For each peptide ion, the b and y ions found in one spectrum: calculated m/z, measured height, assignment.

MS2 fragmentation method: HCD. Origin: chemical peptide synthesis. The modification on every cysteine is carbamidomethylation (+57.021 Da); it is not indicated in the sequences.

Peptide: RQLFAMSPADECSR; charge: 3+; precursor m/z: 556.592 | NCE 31
175.119: 55 (y1)
262.151: 26 (y2)
273.163: 32 (b4++)
285.167: 18 (b2)
308.682: 42 (b5++)
374.202: 10 (b6++)
398.251: 88 (b3)
417.674: 999 (y7++)
422.182: 113 (y3)
461.190: 137 (y8++)
466.245: 12 (b8++)
545.319: 198 (b4)
551.224: 239 (y4)
616.357: 785 (b5)
666.251: 503 (y5)
737.288: 512 (y6)
747.397: 514 (b6)
834.341: 695 (y7)
921.373: 186 (y8)
1002.519: 8 (b9)
1052.414: 18 (y9)
1123.451: 8 (y10)

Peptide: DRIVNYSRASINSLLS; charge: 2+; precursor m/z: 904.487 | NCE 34
106.050: 24 (y1)
219.134: 83 (y2)
272.135: 123 (b2)
385.219: 33 (b3)
484.288: 35 (b4)
502.767: 71 (b8++)
581.802: 20 (b10++)
598.331: 38 (b5)
638.344: 33 (b11++)
695.365: 82 (b12++)
733.409: 41 (y7)
738.881: 86 (b13++)
761.394: 42 (b6)
795.423: 244 (b14++)
846.973: 999 (y15++)
848.426: 68 (b7)
851.965: 308 (b15++)
1047.579: 27 (y10)
1324.686: 29 (y12)
1423.754: 28 (y13)
1536.838: 29 (y14)

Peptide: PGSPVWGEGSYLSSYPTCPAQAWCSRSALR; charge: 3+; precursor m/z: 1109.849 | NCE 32
155.081: 234 (b2)
175.119: 160 (y1)
242.114: 495 (b3)
288.203: 20 (y2)
339.166: 134 (b4)
359.240: 13 (y3)
425.222: 36 (y7++)
438.235: 411 (b5)
446.272: 36 (y4)
518.261: 38 (y8++)
553.780: 52 (y9++)
617.809: 25 (y10++)
624.314: 185 (b6)
681.336: 57 (b7)
701.854: 193 (y12++)
781.869: 62 (y13++)
810.378: 79 (b8)
832.393: 75 (y14++)
867.400: 25 (b9)
880.920: 494 (y15++)
954.432: 31 (b10)
962.451: 141 (y16++)
1005.967: 155 (y17++)
1049.483: 390 (y18++)
1106.025: 244 (y19++)
1117.495: 30 (b11)
1187.557: 170 (y20++)
1230.579: 32 (b12)
1231.073: 146 (y21++)
1259.584: 544 (y22++)
1324.105: 202 (y23++)
1352.616: 999 (y24++)
1445.655: 691 (y25++)
1495.190: 109 (y26++)
1543.716: 164 (y27++)
1587.232: 31 (y28++)
1615.743: 59 (y29++)

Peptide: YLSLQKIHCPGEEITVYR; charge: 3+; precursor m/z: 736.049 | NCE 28
175.119: 42 (y1)
277.155: 321 (b2)
338.182: 34 (y2)
364.187: 129 (b3)
437.251: 32 (y3)
477.271: 10 (b4)
492.287: 48 (b8++)
532.275: 371 (y9++)
538.298: 155 (y4)
572.303: 258 (b9++)
605.329: 16 (b5)
612.290: 214 (y10++)
620.829: 9 (b10++)
649.340: 15 (b11++)
651.382: 120 (y5)
680.819: 111 (y11++)
713.861: 55 (b12++)
733.424: 13 (b6)
737.361: 63 (y12++)
778.382: 44 (b13++)
780.425: 167 (y6)
801.409: 137 (y13++)
834.924: 27 (b14++)
846.508: 59 (b7)
865.438: 155 (y14++)
909.468: 58 (y7)
921.980: 161 (y15++)
965.496: 999 (y16++)
966.489: 529 (y8)
983.567: 94 (b8)
1022.038: 95 (y17++)
1063.542: 652 (y9)
1143.598: 86 (b9)
1223.573: 119 (y10)
1360.631: 78 (y11)
1473.715: 15 (y12)

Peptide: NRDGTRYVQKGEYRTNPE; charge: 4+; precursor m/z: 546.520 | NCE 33
148.060: 166 (y1)
245.113: 487 (y2)
271.151: 10 (b2)
350.678: 32 (b6++)
386.178: 60 (b3)
425.890: 20 (b11+++)
432.210: 44 (b7++)
460.204: 8 (y4)
468.904: 28 (b12+++)
481.744: 164 (b8++)
523.259: 24 (b13+++)
545.773: 145 (b9++)
547.267: 274 (y9++)
547.278: 274 (y13+++)
575.292: 47 (b14+++)
599.967: 60 (y15+++)
608.975: 48 (b15+++)
609.821: 108 (b10++)
616.305: 35 (y5)
638.331: 85 (b11++)
646.989: 999 (b16+++)
679.340: 25 (b17+++)
690.344: 17 (y17+++)
702.853: 41 (b12++)
779.368: 58 (y6)
908.411: 34 (y7)
965.432: 92 (y8)

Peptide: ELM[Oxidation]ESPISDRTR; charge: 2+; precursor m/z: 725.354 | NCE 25
175.119: 68 (y1)
422.735: 143 (y7++)
432.268: 999 (y3)
466.251: 875 (y8++)
604.290: 144 (y10++)
606.244: 270 (b5)
660.832: 780 (y11++)
844.464: 303 (y7)
1018.440: 113 (b9)

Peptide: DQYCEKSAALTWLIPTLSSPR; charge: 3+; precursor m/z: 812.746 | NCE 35
175.119: 28 (y1)
244.093: 106 (b2)
272.172: 50 (y2)
359.204: 32 (y3)
379.214: 154 (y7++)
407.156: 31 (b3)
435.756: 18 (y8++)
446.236: 46 (y4)
527.219: 24 (b9++)
559.320: 48 (y5)
567.187: 14 (b4)
583.761: 23 (b10++)
634.285: 58 (b11++)
660.367: 58 (y6)
727.324: 12 (b12++)
757.420: 999 (y7)
783.867: 6 (b13++)
824.324: 6 (b6)
870.504: 179 (y8)
911.356: 10 (b7)
982.393: 16 (b8)
983.588: 83 (y9)
1053.431: 40 (b9)
1166.515: 29 (b10)
1169.668: 23 (y10)
1267.562: 40 (b11)
1270.715: 6 (y11)
1453.642: 4 (b12)

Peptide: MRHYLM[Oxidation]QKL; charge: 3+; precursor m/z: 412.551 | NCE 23
132.102: 375 (y1)
213.108: 253 (b3++)
260.197: 133 (y2)
268.149: 39 (y4++)
288.149: 153 (b2)
294.639: 400 (b4++)
324.691: 53 (y5++)
351.181: 453 (b5++)
388.255: 80 (y3)
406.223: 259 (y6++)
424.699: 402 (b6++)
425.208: 999 (b3)
488.728: 289 (b7++)
535.291: 656 (y4)
552.776: 656 (b8++)
588.271: 575 (b4)
648.375: 289 (y5)
701.355: 208 (b5)
811.438: 76 (y6)
848.391: 123 (b6)
976.449: 77 (b7)

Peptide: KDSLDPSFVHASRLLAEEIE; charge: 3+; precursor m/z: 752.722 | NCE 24
148.060: 934 (y1)
261.145: 678 (y2)
559.272: 127 (b5)
563.780: 133 (b10++)
703.351: 339 (y6)
777.407: 90 (b14++)
800.920: 239 (y14++)
833.949: 158 (b15++)
849.446: 201 (y15++)
933.989: 167 (b17++)
963.502: 107 (y17++)
989.494: 185 (b9)
998.510: 999 (b18++)
1007.018: 242 (y18++)
1055.052: 430 (b19++)
1064.531: 230 (y19++)

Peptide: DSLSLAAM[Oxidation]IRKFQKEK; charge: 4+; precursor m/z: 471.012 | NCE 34
147.113: 673 (y1)
203.066: 361 (b2)
276.155: 80 (y2)
316.150: 35 (b3)
340.192: 44 (y5++)
403.182: 44 (b4)
404.250: 46 (y3)
408.569: 15 (y9+++)
432.248: 78 (y10+++)
450.580: 29 (b12+++)
455.927: 189 (y11+++)
493.622: 100 (y12+++)
522.633: 85 (y13+++)
532.309: 19 (y4)
538.832: 61 (y8++)
601.832: 19 (b11++)
612.350: 130 (y9++)
647.869: 292 (y10++)
679.377: 31 (y5)
683.387: 999 (y11++)
739.929: 139 (y12++)
783.445: 168 (y13++)
805.376: 49 (b8)

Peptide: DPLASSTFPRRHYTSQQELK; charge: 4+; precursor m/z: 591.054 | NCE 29
147.113: 186 (y1)
213.087: 209 (b2)
260.197: 167 (y2)
326.171: 146 (b3)
397.208: 57 (b4)
567.283: 27 (y9++)
572.953: 15 (b15+++)
597.648: 16 (y14+++)
626.659: 67 (y15+++)
655.669: 429 (y16+++)
672.320: 16 (b7)
679.348: 999 (y17+++)
717.043: 565 (y18+++)
749.394: 21 (y19+++)
771.910: 21 (y12++)
983.000: 16 (y16++)

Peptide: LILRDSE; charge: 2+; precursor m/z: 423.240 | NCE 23
148.060: 27 (y1)
227.175: 168 (b2)
235.092: 8 (y2)
248.684: 1 (b4++)
306.197: 1 (b5++)
310.156: 3 (y5++)
340.259: 4 (b3)
349.713: 3 (b6++)
350.119: 3 (y3)
366.698: 18 (y6++)
496.361: 6 (b4)
506.221: 55 (y4)
611.388: 11 (b5)
619.305: 999 (y5)
698.420: 24 (b6)
732.389: 153 (y6)

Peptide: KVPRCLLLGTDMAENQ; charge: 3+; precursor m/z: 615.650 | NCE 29
147.076: 999 (y1)
228.171: 60 (b2)
261.119: 253 (y2)
434.265: 45 (b7++)
490.807: 68 (b8++)
519.318: 17 (b9++)
627.355: 644 (b11++)
641.355: 30 (b5)
692.876: 341 (b12++)
728.394: 410 (b13++)
754.439: 32 (b6)
792.915: 401 (b14++)
849.937: 160 (b15++)
858.924: 27 (y15++)
867.523: 45 (b7)
980.607: 52 (b8)
1253.703: 36 (b11)

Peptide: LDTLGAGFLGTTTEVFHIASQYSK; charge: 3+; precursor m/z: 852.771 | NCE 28
147.113: 112 (y1)
229.118: 253 (b2)
234.145: 54 (y2)
330.166: 395 (b3)
443.250: 75 (b4)
571.309: 71 (b6)
612.299: 78 (y5)
628.330: 80 (b7)
683.336: 176 (y6)
705.357: 96 (y12++)
775.398: 99 (b8)
796.420: 136 (y7)
806.404: 98 (y14++)
834.915: 699 (y15++)
888.483: 91 (b9)
891.457: 402 (y16++)
933.479: 126 (y8)
964.991: 192 (y17++)
993.502: 944 (y18++)
1029.021: 296 (y19++)
1057.531: 999 (y20++)
1080.552: 186 (b21++)
1114.073: 164 (y21++)
1409.706: 87 (y12)
1668.823: 95 (y15)